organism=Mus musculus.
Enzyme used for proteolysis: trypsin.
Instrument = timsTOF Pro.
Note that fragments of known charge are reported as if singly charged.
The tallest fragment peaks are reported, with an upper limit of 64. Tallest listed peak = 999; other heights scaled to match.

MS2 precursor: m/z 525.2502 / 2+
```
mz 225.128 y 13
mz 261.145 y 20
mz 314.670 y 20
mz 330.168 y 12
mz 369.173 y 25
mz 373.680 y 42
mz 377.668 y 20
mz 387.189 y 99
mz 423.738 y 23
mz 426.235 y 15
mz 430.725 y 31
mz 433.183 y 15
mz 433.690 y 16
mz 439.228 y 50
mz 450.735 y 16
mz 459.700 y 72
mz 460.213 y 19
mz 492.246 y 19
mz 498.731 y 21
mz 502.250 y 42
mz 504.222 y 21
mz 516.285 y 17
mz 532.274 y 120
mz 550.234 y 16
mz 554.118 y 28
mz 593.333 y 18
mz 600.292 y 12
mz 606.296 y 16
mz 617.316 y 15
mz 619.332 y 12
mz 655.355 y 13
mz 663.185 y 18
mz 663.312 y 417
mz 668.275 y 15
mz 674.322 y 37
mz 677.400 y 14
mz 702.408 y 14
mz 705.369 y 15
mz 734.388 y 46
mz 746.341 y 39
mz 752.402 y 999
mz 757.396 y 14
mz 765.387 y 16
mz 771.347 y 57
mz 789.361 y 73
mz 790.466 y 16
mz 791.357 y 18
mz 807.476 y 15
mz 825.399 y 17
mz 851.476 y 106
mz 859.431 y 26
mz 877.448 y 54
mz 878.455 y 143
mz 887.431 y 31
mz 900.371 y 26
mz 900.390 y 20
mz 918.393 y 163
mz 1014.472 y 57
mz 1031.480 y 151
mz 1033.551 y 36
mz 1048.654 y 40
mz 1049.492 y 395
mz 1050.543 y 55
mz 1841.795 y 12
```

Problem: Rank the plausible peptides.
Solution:
1) GDK(+86.04)MRDEL (confidence 0.90)

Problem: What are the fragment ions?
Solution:
| m/z | ion |
|---|---|
| 261.145 | y2 |
| 532.274 | y4 |
| 663.312 | y5 |
| 877.448 | y6 |
| 439.228 | y6²⁺ |
| 387.189 | b3 |
| 674.322 | b5 |
| 789.361 | b6 |
| 918.393 | b7 |
| 459.700 | b7²⁺ |
| 859.431 | y6-H2O |
| 369.173 | b3-H2O |
| 771.347 | b6-H2O |
| 900.390 | b7-H2O |
| 1049.492 | prec |

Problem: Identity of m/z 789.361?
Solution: m/z 789.361 is identified as b6, representing the first 6 residues (GDKMRD), charge 1+.

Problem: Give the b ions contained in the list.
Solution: b3, b5, b6 and b7.